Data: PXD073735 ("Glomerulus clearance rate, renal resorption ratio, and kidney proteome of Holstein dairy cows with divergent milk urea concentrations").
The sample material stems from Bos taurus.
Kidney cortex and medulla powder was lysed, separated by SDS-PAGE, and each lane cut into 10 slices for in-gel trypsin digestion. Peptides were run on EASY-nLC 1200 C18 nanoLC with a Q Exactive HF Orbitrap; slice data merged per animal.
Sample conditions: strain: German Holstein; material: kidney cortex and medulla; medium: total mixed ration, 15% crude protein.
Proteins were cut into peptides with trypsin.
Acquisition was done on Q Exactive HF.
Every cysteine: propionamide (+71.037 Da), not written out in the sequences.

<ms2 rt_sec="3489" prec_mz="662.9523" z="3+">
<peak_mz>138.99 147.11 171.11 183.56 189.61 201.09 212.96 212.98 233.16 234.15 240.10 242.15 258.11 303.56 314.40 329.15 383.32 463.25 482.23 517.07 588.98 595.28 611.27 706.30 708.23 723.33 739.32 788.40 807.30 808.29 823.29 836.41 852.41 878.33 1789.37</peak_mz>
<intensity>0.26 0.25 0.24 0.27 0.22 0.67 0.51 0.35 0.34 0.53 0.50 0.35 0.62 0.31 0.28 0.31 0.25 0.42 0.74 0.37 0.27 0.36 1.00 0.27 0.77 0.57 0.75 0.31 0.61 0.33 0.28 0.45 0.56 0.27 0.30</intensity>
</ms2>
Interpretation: DMGM[Oxidation]QEVAEQLQETM[Oxidation]SK
Estimated confidence: 50%
Competing matches: DM[Oxidation]GMQEVAEQLQETM[Oxidation]SK (45%)
Precursor neutral mass: 1985.835 Da
Annotation (top candidate):
147.11 y1
234.15 y2
482.23 y4
611.27 y5
739.32 y6
852.41 y7
708.23 b6
807.30 b7
878.33 b8
329.15 internal AEQ